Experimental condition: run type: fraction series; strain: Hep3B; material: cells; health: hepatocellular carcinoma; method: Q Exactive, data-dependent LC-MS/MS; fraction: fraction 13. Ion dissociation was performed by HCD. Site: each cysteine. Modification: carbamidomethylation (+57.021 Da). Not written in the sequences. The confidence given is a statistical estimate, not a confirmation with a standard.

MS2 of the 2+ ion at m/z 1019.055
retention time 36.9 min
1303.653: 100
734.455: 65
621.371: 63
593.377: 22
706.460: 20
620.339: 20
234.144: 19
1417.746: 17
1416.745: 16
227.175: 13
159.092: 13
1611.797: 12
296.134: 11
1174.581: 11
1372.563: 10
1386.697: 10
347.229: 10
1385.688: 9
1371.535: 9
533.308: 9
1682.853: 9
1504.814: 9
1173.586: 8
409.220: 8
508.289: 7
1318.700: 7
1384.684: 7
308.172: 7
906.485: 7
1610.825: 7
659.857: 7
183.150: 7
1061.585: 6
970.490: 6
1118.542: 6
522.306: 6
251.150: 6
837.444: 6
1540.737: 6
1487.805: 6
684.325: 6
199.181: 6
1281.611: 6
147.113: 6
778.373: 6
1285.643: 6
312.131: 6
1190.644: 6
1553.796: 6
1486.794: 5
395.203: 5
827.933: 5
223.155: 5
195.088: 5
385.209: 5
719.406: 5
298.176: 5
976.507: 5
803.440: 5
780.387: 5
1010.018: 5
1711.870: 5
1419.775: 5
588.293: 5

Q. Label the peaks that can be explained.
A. 147.11: y1 +K, 234.14: y2 +S, 347.23: y3 +L, 533.31: y4 +W, 620.34: y5 +S, 719.41: y6 +V, 976.51: y8 +EQ, 1303.65: y11 +PTE, 1416.75: y12 +I, 1553.80: y13 +H, 1610.83: y14 +G, 1711.87: y15 +T, 227.18: b2 +LL, 621.37: b6, 734.46: b7 +I, 1061.59: b10 +PTE, 1190.64: b11 +E, 1318.70: b12 +Q, 659.86: b12++, 1504.81: b14 +VS, 1285.64: y11-H2O, 1486.79: b14-H2O, 199.18: a2, 593.38: a6, 706.46: a7, 195.09: GH internal, 223.16: HI-CO internal, 251.15: HI internal, 296.13: TGH internal, 308.17: GHI internal, 395.20: VTGH internal, 409.22: TGHI internal, 159.09: imm. W, 1417.75: y12 iso1, 1487.81: b14-H2O iso1

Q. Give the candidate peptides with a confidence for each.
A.
1. LLVTGHIPTEEQVSWLSK [0.99]

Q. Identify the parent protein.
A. Citrate synthase, mitochondrial (CS, O75390), residues 122 to 139.